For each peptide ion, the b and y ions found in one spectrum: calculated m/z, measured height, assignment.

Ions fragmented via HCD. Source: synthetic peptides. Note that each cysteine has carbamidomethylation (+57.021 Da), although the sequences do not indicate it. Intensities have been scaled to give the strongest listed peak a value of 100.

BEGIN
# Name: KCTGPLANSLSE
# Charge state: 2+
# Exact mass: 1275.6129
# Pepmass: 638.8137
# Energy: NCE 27
| m/z | intensidad | asignación |
| ---: | ---: | ---: |
| 148.060 | 29.9 | y1 |
| 235.092 | 100.0 | y2 |
| 289.133 | 4.9 | b2 |
| 348.177 | 8.0 | y3 |
| 364.692 | 4.3 | b7++ |
| 390.181 | 5.7 | b3 |
| 421.713 | 8.1 | b8++ |
| 435.209 | 4.4 | y4 |
| 447.202 | 4.9 | b4 |
| 465.229 | 30.4 | b9++ |
| 521.771 | 4.8 | b10++ |
| 544.255 | 1.4 | b5 |
| 549.251 | 5.7 | y5 |
| 565.287 | 15.5 | b11++ |
| 620.289 | 5.7 | y6 |
| 657.339 | 27.8 | b6 |
| 728.376 | 28.3 | b7 |
| 830.425 | 2.9 | y8 |
| 842.419 | 13.5 | b8 |
| 887.447 | 5.8 | y9 |
| 929.451 | 27.8 | b9 |
| 988.495 | 1.5 | y10 |
| 1042.535 | 43.2 | b10 |
| 1129.567 | 8.1 | b11 |
END

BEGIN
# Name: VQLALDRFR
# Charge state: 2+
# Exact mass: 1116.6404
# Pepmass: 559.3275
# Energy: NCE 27
| m/z | intensidad | asignación |
| ---: | ---: | ---: |
| 175.119 | 25.7 | y1 |
| 228.134 | 79.7 | b2 |
| 322.187 | 15.1 | y2 |
| 341.218 | 26.7 | b3 |
| 389.222 | 6.4 | y6++ |
| 412.255 | 18.2 | b4 |
| 445.764 | 20.7 | y7++ |
| 478.288 | 100.0 | y3 |
| 509.793 | 28.0 | y8++ |
| 525.340 | 3.6 | b5 |
| 593.315 | 3.9 | y4 |
| 640.366 | 26.6 | b6 |
| 706.399 | 7.2 | y5 |
| 777.437 | 15.4 | y6 |
| 796.468 | 9.2 | b7 |
| 890.521 | 21.4 | y7 |
| 943.536 | 19.1 | b8 |
| 1018.579 | 2.6 | y8 |
END

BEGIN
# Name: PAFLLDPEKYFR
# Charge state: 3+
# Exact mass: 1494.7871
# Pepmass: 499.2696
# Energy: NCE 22
| m/z | intensidad | asignación |
| ---: | ---: | ---: |
| 169.097 | 18.5 | b2 |
| 307.176 | 1.8 | y4++ |
| 316.166 | 7.3 | b3 |
| 322.187 | 0.8 | y2 |
| 420.224 | 100.0 | y6++ |
| 429.250 | 5.6 | b4 |
| 477.738 | 4.5 | y7++ |
| 485.251 | 5.8 | y3 |
| 534.280 | 10.8 | y8++ |
| 542.334 | 3.0 | b5 |
| 590.822 | 15.7 | y9++ |
| 613.346 | 4.5 | y4 |
| 657.361 | 34.2 | b6 |
| 664.356 | 78.3 | y10++ |
| 699.874 | 38.7 | y11++ |
| 742.388 | 1.4 | y5 |
| 839.441 | 4.2 | y6 |
| 883.456 | 1.5 | b8 |
| 1067.552 | 1.0 | y8 |
END

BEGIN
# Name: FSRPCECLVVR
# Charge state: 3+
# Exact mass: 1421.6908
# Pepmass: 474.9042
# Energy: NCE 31
| m/z | intensidad | asignación |
| ---: | ---: | ---: |
| 175.119 | 20.8 | y1 |
| 235.108 | 3.9 | b2 |
| 274.187 | 16.9 | y2 |
| 324.650 | 1.4 | b5++ |
| 373.256 | 44.7 | y3 |
| 389.171 | 4.8 | b6++ |
| 391.209 | 9.0 | b3 |
| 469.186 | 5.7 | b7++ |
| 486.340 | 34.3 | y4 |
| 516.752 | 4.9 | y8++ |
| 594.802 | 21.3 | y9++ |
| 638.318 | 100.0 | y10++ |
| 646.370 | 24.4 | y5 |
| 648.292 | 8.9 | b5 |
| 775.413 | 7.7 | y6 |
| 777.335 | 16.6 | b6 |
| 935.444 | 3.3 | y7 |
| 937.365 | 7.0 | b7 |
| 1032.496 | 8.5 | y8 |
| 1050.450 | 3.5 | b8 |
END

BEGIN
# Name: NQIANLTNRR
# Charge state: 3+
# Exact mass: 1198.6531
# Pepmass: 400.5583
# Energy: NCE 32
| m/z | intensidad | asignación |
| ---: | ---: | ---: |
| 175.119 | 23.1 | y1 |
| 243.109 | 6.9 | b2 |
| 273.659 | 4.1 | y4++ |
| 330.201 | 12.5 | y5++ |
| 387.222 | 23.6 | y6++ |
| 422.741 | 100.0 | y7++ |
| 479.283 | 44.7 | y8++ |
| 513.278 | 1.4 | b9++ |
| 546.311 | 3.4 | y4 |
| 659.395 | 2.9 | y5 |
END

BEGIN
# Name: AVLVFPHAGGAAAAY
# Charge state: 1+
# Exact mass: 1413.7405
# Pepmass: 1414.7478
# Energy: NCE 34
| m/z | intensidad | asignación |
| ---: | ---: | ---: |
| 171.113 | 24.0 | b2 |
| 182.081 | 0.9 | y1 |
| 253.118 | 1.3 | y2 |
| 284.197 | 100.0 | b3 |
| 324.155 | 1.6 | y3 |
| 383.265 | 42.3 | b4 |
| 395.193 | 1.1 | y4 |
| 530.334 | 10.2 | b5 |
| 580.273 | 1.9 | y7 |
| 627.386 | 4.7 | b6 |
| 651.310 | 4.8 | y8 |
| 764.445 | 17.4 | b7 |
| 788.369 | 22.7 | y9 |
| 835.482 | 13.3 | b8 |
| 885.421 | 54.4 | y10 |
| 892.504 | 5.6 | b9 |
| 949.525 | 7.9 | b10 |
| 1020.562 | 10.1 | b11 |
| 1032.490 | 9.0 | y11 |
| 1091.600 | 8.3 | b12 |
| 1131.558 | 1.8 | y12 |
| 1162.637 | 7.7 | b13 |
| 1233.674 | 3.8 | b14 |
| 1244.642 | 1.6 | y13 |
END